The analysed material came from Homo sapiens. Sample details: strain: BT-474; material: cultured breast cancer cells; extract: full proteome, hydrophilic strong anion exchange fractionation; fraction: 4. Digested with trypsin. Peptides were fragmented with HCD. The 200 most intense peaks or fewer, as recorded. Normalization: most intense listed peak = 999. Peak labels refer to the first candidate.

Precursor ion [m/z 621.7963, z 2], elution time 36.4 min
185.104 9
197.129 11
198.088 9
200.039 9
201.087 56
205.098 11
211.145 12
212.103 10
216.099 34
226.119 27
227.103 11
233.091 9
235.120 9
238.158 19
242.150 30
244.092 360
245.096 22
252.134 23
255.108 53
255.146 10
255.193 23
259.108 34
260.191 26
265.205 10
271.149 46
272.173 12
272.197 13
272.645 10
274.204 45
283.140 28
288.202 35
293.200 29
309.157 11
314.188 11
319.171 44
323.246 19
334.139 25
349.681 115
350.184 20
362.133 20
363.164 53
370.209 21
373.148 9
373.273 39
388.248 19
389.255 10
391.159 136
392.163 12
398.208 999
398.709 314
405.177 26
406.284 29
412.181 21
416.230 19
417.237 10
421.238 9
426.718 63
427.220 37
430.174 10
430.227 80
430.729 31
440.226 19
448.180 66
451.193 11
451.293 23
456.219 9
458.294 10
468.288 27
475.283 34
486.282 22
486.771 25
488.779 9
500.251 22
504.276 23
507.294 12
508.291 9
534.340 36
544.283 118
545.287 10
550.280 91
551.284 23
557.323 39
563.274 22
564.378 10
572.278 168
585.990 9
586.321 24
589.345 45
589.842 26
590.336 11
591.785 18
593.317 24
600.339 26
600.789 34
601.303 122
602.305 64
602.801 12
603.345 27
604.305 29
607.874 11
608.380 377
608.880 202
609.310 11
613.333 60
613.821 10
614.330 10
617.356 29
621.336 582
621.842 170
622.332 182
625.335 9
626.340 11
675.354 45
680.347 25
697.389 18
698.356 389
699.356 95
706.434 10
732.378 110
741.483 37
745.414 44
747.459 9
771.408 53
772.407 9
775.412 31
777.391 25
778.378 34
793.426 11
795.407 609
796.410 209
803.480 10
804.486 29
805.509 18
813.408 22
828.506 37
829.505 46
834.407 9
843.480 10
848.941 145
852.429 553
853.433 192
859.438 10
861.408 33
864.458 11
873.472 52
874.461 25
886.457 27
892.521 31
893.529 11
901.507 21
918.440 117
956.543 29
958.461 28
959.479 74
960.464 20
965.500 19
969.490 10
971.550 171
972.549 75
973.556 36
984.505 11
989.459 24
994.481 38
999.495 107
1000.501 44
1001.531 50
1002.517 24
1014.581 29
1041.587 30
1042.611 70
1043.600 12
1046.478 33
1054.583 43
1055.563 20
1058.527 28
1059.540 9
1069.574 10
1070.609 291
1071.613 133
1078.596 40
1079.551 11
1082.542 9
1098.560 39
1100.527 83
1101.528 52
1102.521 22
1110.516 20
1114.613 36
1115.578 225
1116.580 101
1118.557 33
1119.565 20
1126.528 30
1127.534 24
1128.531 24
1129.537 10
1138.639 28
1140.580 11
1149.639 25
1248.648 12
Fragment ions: 319.17 y3, 544.28 y6, 272.65 y6++, 601.30 y7, 698.36 y8, 349.68 y8++, 795.41 y9, 398.21 y9++, 852.43 y10, 426.72 y10++, 999.50 y11, 500.25 y11++, 244.09 b2, 391.16 b3, 448.18 b4, 680.35 y8-H2O, 777.39 y9-H2O, 778.38 y9-NH3, 373.15 b3-H2O, 430.17 b4-H2O, 216.10 a2, 363.16 a3, 205.10 int(FG), 212.10 int(GPG), 226.12 int(PGA), 252.13 int(GPP), 283.14 int(GPGA), 309.16 int(GPPG), 334.14 int(EFG), 245.10 b2 iso1, 350.18 y8++ iso1, 392.16 b3 iso1, 398.71 y9++ iso1, 427.22 y10++ iso1, 545.29 y6 iso1, 602.31 y7 iso1, 699.36 y8 iso1, 796.41 y9 iso1, 853.43 y10 iso1, 1000.50 y11 iso1
Putative peptide: (carb)-AEFGPPGPGAGSR
Posterior probability: 99%
Alternatives: nothing close
PTMs: carbamylation on the N-terminus; Calculated monoisotopic mass: 1241.5789 Da; Mass error: -0.7 ppm; Share of listed intensity explained: 43%; Measured neutral mass: 1241.578 Da; Order not fixed by the main ion series: A1-E2, P8-A10, G11-R13